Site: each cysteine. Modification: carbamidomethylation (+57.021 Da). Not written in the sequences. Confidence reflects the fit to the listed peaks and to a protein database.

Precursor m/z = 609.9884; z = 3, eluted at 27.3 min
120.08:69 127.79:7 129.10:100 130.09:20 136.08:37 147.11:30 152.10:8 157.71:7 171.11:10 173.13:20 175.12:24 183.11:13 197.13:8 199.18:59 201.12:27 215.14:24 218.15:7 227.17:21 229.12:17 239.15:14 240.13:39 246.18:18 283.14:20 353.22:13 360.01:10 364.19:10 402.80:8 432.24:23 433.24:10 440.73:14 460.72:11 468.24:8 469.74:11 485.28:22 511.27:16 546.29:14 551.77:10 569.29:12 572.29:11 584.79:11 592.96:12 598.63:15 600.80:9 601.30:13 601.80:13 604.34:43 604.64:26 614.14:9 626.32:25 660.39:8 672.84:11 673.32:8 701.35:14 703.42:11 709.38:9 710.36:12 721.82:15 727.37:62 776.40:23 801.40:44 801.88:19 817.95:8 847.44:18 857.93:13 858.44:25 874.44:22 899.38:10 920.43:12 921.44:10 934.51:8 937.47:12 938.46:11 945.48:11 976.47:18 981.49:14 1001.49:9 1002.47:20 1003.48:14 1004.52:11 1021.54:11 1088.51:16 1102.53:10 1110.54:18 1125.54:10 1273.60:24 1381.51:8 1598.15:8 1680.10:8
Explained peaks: {"y1-H2O": 129.10, "y1-NH3": 130.09, "Y immonium": 136.08, "y1": 147.11, "a2": 199.18, "b2": 227.17, "y4-H2O": 485.28, "y14+++": 572.29, "y5": 604.34, "y11++": 701.35, "y13++": 801.40, "b7": 847.44, "y14++": 857.93, "y14++ iso1": 858.44, "y8": 981.49, "y9": 1110.54, "b9": 1125.54, "y10": 1273.60}
Call: ILAEKYEYDVTEARK - confident
Molecular formula: C82H130N20O27
Calculated monoisotopic mass: 1826.9414 Da
Precursor error: +1.1 ppm
Matched intensity: 33%
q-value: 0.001
Protein match: Elongation factor 2 (eef-2, P29691)
Position in protein: 628-642

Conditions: In terms of species, the sample is from Caenorhabditis elegans. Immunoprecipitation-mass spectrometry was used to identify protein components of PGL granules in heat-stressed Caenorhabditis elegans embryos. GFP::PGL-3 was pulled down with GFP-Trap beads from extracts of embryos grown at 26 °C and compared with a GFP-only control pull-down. Conditions of this sample: material: embryos; treatment: heat stress (26 °C); extract: GFP-Trap immunoprecipitation. Proteins were digested with trypsin. Fragmentation: HCD; instrument: Orbitrap Exploris 480.